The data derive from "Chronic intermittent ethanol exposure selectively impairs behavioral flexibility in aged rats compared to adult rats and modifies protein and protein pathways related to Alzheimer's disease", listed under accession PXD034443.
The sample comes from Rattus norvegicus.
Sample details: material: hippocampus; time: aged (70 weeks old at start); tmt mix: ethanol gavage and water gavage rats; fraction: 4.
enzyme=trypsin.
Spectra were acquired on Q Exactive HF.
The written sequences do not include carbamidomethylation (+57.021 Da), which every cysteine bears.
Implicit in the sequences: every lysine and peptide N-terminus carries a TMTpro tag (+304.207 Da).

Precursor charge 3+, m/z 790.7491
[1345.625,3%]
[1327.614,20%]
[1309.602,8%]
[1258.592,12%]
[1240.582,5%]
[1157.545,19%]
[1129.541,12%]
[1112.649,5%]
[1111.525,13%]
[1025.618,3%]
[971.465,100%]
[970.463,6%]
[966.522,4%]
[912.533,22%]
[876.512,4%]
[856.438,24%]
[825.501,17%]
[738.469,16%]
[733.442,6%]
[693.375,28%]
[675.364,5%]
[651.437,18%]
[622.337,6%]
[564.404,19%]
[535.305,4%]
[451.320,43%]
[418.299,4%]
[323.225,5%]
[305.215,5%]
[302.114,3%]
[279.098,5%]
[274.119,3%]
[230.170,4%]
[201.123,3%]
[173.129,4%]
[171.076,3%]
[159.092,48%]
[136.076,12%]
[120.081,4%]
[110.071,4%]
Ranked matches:
* TESAYDWTSLSSSSIK 0.99
Chemical formula: C92[13C]14H166N20[15N]4O36 | Monoisotopic mass: 2369.2248 Da | Error: +0.3 ppm | Intensity explained: 85% | Cleavages seen: 14 of 15 | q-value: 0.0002 | Protein match: Ras association (RalGDS/AF-6) and pleckstrin homology domains 1 (Raph1, A0A8I6A272) | Protein positions: 573-588 | Protein's organism: Rattus norvegicus | Observed mass: 2369.225 Da
Matched peaks:
- 451.32: y1 +K
- 564.40: y2 +I
- 651.44: y3 +S
- 738.47: y4 +S
- 825.50: y5 +S
- 912.53: y6 +S
- 1025.62: y7 +L
- 1112.65: y8 +S
- 535.31: b2 +TE
- 622.34: b3 +S
- 693.38: b4 +A
- 856.44: b5 +Y
- 971.47: b6 +D
- 1157.55: b7 +W
- 1258.59: b8 +T
- 1345.63: b9 +S
- 675.36: b4-H2O
- 1240.58: b8-H2O
- 1327.61: b9-H2O
- 173.13: int. SL-CO
- 201.12: int. SL
- 274.12: int. DW-CO
- 279.10: int. YD
- 302.11: int. DW
- 136.08: immonium Y
- 159.09: immonium W
- 305.22: tag ion